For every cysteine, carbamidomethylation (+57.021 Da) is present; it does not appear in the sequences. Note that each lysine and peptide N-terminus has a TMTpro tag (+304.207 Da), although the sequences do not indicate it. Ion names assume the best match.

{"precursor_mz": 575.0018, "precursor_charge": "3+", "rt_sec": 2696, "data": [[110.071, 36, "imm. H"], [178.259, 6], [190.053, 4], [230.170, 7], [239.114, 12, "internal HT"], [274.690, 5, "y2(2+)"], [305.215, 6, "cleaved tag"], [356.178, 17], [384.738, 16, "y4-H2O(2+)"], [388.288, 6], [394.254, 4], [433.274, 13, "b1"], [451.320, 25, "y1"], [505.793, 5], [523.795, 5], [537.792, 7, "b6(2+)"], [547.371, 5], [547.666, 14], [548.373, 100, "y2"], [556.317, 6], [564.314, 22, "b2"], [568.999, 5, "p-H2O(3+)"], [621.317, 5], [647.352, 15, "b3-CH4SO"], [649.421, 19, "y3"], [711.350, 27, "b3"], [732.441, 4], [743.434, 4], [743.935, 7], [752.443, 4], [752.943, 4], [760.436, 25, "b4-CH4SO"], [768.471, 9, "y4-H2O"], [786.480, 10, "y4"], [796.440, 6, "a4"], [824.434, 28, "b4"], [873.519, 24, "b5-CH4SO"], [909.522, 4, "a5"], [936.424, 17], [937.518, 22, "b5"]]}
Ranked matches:
  QMM(ox)LIHTPK 98%
PTMs: oxidation on M3; Precursor error: +1.0 ppm; Share of listed intensity explained: 78%; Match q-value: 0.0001

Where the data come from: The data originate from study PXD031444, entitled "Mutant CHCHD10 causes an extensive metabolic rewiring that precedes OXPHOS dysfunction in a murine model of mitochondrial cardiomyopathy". The specimen is from Mus musculus. Recorded for this sample: material: heart. Proteins were cut into peptides with trypsin. Acquisition: HCD on Orbitrap Fusion Lumos.